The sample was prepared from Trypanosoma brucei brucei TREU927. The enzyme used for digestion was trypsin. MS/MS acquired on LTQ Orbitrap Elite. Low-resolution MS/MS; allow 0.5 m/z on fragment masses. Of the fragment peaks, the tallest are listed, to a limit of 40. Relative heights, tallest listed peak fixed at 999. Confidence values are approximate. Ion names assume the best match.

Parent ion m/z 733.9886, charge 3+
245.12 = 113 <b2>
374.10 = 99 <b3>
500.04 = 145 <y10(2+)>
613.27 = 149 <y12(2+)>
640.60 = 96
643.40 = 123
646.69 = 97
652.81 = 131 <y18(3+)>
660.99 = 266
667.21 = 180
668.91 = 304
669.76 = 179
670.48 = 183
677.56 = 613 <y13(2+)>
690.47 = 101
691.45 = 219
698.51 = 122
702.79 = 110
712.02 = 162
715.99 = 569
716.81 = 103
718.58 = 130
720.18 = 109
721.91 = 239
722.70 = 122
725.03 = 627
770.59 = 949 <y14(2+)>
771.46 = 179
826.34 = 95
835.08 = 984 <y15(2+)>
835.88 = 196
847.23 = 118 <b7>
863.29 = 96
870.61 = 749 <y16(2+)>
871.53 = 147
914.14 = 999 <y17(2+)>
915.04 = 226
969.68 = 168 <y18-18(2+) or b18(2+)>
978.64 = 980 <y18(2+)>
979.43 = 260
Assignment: DEESAEWQNISGAESAHPSR - highly likely
Modified residues: none
Elemental formula: C90H134N28O37
Precursor error: -1.1 ppm
Bond coverage: 8 of 19
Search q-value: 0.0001
Source protein: Uncharacterized protein (Tb10.70.3790, Q38BN8)
Location: 125-144
Organism: Trypanosoma brucei
Measured neutral mass: 2198.944 Da